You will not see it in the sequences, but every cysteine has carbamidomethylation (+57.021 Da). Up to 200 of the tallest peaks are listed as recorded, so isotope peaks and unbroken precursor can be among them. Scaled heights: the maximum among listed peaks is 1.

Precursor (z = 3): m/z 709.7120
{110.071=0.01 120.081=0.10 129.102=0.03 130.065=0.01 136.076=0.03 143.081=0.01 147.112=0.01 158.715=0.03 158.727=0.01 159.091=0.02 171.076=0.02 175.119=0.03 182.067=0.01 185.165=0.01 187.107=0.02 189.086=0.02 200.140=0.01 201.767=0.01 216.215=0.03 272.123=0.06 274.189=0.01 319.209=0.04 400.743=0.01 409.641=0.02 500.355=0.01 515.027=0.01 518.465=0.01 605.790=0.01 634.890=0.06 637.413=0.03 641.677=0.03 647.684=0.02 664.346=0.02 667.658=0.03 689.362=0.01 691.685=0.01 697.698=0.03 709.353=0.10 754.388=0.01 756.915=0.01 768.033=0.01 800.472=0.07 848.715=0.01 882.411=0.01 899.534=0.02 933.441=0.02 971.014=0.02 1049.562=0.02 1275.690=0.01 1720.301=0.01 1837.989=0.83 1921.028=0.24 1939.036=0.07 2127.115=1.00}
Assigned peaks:
y1 +R: 175.12
y2 +V: 274.19
y4 +LL: 500.36
y5 +H: 637.41
y5^2: 319.21
y6 +Y: 800.47
y6^2: 400.74
y7 +V: 899.53
y12^2: 756.92
y15 +PLD: 1837.99
y16 +T: 1939.04
b2 +TS: 189.09
y16-H2O: 1921.03
b2-H2O: 171.08
b3-H2O: 272.12
b11-H2O^2: 605.79
precursor: 2127.12
H immonium: 110.07
Y immonium: 136.08
First choice: TSTPLDREEQAVYHLLVR (0.99)
Modified residues: none
Molecular formula: C93H151N27O30
Explained intensity: 76%
Backbone bonds with an ion: 9 of 17
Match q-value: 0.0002
Protein match: Protocadherin Fat 1 (FAT1, Q14517)
Location: 3081-3098
Species: Homo sapiens
Neutral mass: 2126.114 Da
Order not fixed by the main ion series: T1-S2, P4-D6, R7-A11

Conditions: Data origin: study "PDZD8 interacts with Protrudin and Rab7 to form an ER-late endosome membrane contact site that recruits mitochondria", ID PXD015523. The sample is from Homo sapiens. Recorded for this sample: strain: HCT116; material: cells; treatment: DSP crosslinking; extract: immunoprecipitation, on-bead tryptic digest. Proteins were proteolysed with trypsin. Spectrometer: Q Exactive Plus. Fragment peaks have been charge-reduced to 1+ wherever their charge could be determined.